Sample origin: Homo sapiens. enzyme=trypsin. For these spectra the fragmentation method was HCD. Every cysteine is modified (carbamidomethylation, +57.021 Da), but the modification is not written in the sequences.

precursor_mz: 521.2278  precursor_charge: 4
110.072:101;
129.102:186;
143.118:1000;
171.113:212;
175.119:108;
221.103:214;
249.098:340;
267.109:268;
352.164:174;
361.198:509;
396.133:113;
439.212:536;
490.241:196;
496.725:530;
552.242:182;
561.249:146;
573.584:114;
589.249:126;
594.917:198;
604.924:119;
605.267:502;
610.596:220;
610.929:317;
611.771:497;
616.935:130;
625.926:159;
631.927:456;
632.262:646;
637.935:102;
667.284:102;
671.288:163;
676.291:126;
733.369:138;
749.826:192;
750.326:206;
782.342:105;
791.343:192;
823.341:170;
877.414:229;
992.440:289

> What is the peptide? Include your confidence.
AVEHM[Oxidation]FETEDGSKDEWR
Posterior probability: 99%
Lower-ranked matches: none found

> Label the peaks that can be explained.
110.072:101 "immonium H";
129.102:186 "unknown";
143.118:1000 "a2";
171.113:212 "b2";
175.119:108 "y1";
221.103:214 "unknown";
249.098:340 "int(EH-H2O)";
267.109:268 "int(EH)";
352.164:174 "unknown";
361.198:509 "y2";
396.133:113 "unknown";
439.212:536 "y7^2+";
490.241:196 "y3";
496.725:530 "y8^2+";
552.242:182 "y9-H2O^2+";
561.249:146 "y9^2+";
573.584:114 "unknown";
589.249:126 "unknown";
594.917:198 "y14^3+";
604.924:119 "unknown";
605.267:502 "y4";
610.596:220 "unknown";
610.929:317 "unknown";
611.771:497 "y10^2+";
616.935:130 "unknown";
625.926:159 "unknown";
631.927:456 "unknown";
632.262:646 "unknown";
637.935:102 "y15^3+";
667.284:102 "y11-H2O^2+";
671.288:163 "unknown";
676.291:126 "y11^2+";
733.369:138 "y5";
749.826:192 "y12^2+";
750.326:206 "y12^2+ 13C";
782.342:105 "unknown";
791.343:192 "y13-CH4SO^2+";
823.341:170 "y13^2+";
877.414:229 "y7";
992.440:289 "y8"

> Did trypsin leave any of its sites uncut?
1; cleavage was missed after K13.

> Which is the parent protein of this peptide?
Spindlin-1 (SPIN1, Q9Y657), residues 136 to 152.

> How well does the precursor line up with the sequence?
From the calculated m/z, 521.2272, an error of +1.2 ppm follows.

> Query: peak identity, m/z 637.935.
The peak at m/z 637.935 belongs to y15^3+, i.e. the last 15 residues (EHMFETEDGSKDEWR), charge 3+.